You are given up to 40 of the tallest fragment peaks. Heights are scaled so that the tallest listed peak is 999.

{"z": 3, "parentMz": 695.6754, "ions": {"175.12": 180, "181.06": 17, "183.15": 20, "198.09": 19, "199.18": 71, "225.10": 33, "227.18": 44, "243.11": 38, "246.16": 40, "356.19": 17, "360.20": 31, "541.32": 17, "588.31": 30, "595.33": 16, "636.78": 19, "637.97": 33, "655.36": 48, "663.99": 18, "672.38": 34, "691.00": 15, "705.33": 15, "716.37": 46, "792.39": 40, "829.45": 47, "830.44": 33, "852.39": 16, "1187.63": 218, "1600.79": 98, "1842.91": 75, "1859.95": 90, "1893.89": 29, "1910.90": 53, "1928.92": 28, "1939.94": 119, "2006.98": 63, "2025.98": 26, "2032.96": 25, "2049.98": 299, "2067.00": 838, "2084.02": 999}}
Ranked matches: {"QNLEPLFEQYINNLRR, carrying a calcium ion in place of two protons (+37.947 Da) at an undetermined site": "40%"}
Neutral mass: 2084.004 Da
Fragment matches: 175.12 = y1, 672.38 = y5, 1842.91 = y14, 243.11 = b2, 356.19 = b3, 1910.90 = b15, 541.32 = y4-NH3, 655.36 = y5-NH3, 1187.63 = y9-H2O, 1939.94 = y15-NH3, 225.10 = b2-H2O, 1893.89 = b15-NH3

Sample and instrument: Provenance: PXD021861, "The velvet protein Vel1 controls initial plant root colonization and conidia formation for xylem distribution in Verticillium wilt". Source organism: Verticillium dahliae JR2. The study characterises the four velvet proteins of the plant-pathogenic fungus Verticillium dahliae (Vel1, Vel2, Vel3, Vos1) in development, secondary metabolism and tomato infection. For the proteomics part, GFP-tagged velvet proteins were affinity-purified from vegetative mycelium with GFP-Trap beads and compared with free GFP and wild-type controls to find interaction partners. Conditions of this sample: strain: JR2; material: mycelium; medium: potato dextrose medium; time: 72 h growth; extract: GFP-Trap affinity pull-down. Protein cleavage by trypsin. The peptides were measured on Q Exactive HF. Fragment m/z values are singly charged equivalents where a charge could be assigned, and as recorded otherwise.